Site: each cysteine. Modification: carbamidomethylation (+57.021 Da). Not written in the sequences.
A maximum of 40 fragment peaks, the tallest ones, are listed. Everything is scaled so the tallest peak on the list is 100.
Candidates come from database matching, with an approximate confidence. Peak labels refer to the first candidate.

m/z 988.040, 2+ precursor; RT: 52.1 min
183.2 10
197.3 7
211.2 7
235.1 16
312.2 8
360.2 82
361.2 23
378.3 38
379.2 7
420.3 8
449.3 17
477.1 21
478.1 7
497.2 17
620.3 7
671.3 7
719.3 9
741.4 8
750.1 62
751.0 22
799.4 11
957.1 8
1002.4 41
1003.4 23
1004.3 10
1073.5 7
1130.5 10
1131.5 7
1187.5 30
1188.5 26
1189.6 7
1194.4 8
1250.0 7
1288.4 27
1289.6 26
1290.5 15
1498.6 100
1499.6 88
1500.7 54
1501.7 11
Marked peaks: {"420.3": "y4", "620.3": "y6 +TV", "719.3": "y7 +V", "1002.4": "y10 +PSV", "1073.5": "y11 +A", "1130.5": "y12 +G", "1187.5": "y13 +G", "1288.4": "y14 +T", "1498.6": "y16 +PI", "750.1": "y16²⁺", "799.4": "y17²⁺ +V", "477.1": "b4", "360.2": "b3-H2O", "361.2": "b3-H2O isotope", "478.1": "b4 isotope", "1003.4": "y10 isotope", "1131.5": "y12 isotope", "1188.5": "y13 isotope", "1289.6": "y14 isotope", "1499.6": "y16 isotope"}
Top candidate: ITYVPITGGAPSVVTVDGTK (confidence 99%)
Monoisotopic mass: 1974.0674 Da
Share of listed intensity explained: 68%
Cleavages seen: 10 of 19

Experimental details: Organism of origin: Sus scrofa domesticus. Porcine articular cartilage explants were injured (cut) or left uninjured and cultured to study how damaged cartilage surfaces integrate. Newly synthesized proteins were labelled by pulsed SILAC (heavy arginine and lysine for 7 days after a light pre-culture) and the integration tissue was analysed by proteomics. Sample conditions: material: articular cartilage explant; medium: SILAC DMEM with 10% dialyzed FBS, heavy arginine and lysine. The proteins had been digested by trypsin. Note that the data were acquired on Orbitrap Fusion Lumos with HCD fragmentation. Fragment m/z values are accurate only to about 0.5.